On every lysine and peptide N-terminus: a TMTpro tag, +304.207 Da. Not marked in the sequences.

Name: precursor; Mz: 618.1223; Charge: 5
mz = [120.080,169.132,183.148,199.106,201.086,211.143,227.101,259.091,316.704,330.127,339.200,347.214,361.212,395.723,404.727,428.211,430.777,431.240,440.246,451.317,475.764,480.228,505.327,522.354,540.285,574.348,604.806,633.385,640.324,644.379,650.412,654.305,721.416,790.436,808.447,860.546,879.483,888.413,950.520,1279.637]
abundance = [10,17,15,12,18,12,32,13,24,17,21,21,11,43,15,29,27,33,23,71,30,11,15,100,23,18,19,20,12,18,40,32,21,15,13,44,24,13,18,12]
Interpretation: TVS[+79.9663]FSAAEEAPVPEPSTAAPLQAK
How sure: 90%
Alternatives: T[+79.9663]VSFSAAEEAPVPEPSTAAPLQAK, probability 10%
PTMs: phosphorylation on S3 | Chemical formula: C122[13C]14H219N28[15N]4O46P | Order not fixed by the main ion series: T1-V2, S3-E14, P15-A19, P20-L21
Fragment annotation (top candidate): 120.08 is imm(F), 183.15 is int(PL-CO), 199.11 is int(PE-CO), 201.09 is int(AE), 211.14 is int(PL), 227.10 is int(PE), 259.09 is int(EE), 330.13 is int(AEE), 339.20 is int(PLQ), 428.21 is int(PSTAA), 430.78 is y5++, 451.32 is y1, 505.33 is b2, 522.35 is y2, 574.35 is b3-H3PO4, 633.39 is y3-NH3, 644.38 is y10++, 650.41 is y3, 721.42 is b4-H3PO4, 808.45 is b5-H3PO4, 860.55 is y5, 879.48 is b6-H3PO4, 888.41 is b5-H2O, 950.52 is b7-H3PO4, 1279.64 is b10-H3PO4

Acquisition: The sample: fraction: 7. Proteolysis: trypsin. Peptides were fragmented with HCD.